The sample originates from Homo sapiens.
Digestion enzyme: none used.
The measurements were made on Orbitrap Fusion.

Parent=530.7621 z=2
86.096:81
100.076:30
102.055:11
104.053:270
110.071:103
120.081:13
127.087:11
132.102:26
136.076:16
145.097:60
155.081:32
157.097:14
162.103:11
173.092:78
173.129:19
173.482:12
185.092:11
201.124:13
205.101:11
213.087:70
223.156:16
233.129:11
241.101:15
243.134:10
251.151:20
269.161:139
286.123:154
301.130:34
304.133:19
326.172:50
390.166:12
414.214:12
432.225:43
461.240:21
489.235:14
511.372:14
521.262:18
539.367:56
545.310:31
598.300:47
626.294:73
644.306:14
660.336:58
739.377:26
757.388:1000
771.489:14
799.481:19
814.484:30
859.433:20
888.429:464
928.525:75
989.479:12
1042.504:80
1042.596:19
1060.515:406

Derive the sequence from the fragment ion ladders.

In neutral form, the 2+ precursor at m/z 530.7621 has a mass of 1059.510 Da.

From a start of water plus a proton (19.018), the y ions read from the C-terminal end:
y1 132.102: +113.084 = L/I
y2 269.161: +137.059 = H
y3 432.225: +163.064 = Y
y4 545.310: +113.085 = L/I
y5 660.336: +115.026 = D
y6 757.388: +97.052 = P
y7 888.429: +131.041 = M
y8 989.479: +101.050 = T
What remains between the final y ion and the whole peptide (MH+)? 71.04 = A

b ladder, starting at 1.007 for a proton, read from the N-terminus:
b2 173.092: +172.085 = a gap, perhaps A + T
b3 304.133: +131.041 = M

The sequence assigned to this spectrum is ATMPDLYHL, and its computed mass is 1059.506 Da. Caveat: nothing in these steps tells L from I.

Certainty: 0.99
Assigned peaks: 86.10 [immonium L/I] | 104.05 [immonium M] | 110.07 [immonium H] | 132.10 [y1] | 136.08 [immonium Y] | 145.10 [a2] | 155.08 [b2-H2O] | 173.09 [b2] | 185.09 [int PD-CO] | 213.09 [int PD] | 251.15 [y2-H2O] | 269.16 [y2] | 286.12 [b3-H2O] | 301.13 [int YH] | 304.13 [b3] | 326.17 [int PDL] | 414.21 [y3-H2O] | 432.23 [y3] | 489.24 [int PDLY] | 545.31 [y4] | 626.29 [int PDLYH] | 660.34 [y5] | 739.38 [y6-H2O] | 757.39 [y6] | 888.43 [y7] | 989.48 [y8] | 1060.52 [precursor]